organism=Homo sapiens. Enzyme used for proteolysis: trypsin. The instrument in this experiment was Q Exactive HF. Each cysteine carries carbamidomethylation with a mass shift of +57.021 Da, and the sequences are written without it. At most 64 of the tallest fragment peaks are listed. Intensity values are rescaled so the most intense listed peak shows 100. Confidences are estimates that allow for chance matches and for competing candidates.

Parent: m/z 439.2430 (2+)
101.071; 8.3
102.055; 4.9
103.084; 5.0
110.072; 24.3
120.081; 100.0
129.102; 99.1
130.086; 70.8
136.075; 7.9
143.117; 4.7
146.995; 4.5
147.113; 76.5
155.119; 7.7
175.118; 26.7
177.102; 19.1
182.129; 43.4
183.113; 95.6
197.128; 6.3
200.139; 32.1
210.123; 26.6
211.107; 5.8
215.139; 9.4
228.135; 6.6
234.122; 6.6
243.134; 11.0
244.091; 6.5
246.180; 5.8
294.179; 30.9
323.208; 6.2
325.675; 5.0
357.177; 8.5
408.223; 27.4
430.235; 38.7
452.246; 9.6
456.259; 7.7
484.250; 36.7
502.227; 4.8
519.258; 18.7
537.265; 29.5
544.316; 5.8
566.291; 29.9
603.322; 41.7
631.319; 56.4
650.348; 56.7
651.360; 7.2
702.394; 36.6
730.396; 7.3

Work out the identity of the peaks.
147.113: y1 +K | 294.179: y2 +F | 408.223: y3 +N | 537.265: y4 +E | 650.348: y5 +L | 325.675: y5++ | 228.135: b2 +QV | 129.102: y1-H2O | 130.086: y1-NH3 | 519.258: y4-H2O | 210.123: b2-H2O | 211.107: b2-NH3 | 323.208: b3-H2O | 452.246: b4-H2O | 566.291: b5-H2O | 101.071: a1 | 200.139: a2 | 430.235: prec-H2O++ | 215.139: int(LE-CO) | 243.134: int(LE) | 244.091: int(EN) | 357.177: int(LEN) | 102.055: Imm-E | 120.081: Imm-F

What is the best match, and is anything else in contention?
* QVLENFK [0.98]

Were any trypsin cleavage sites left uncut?
No, none.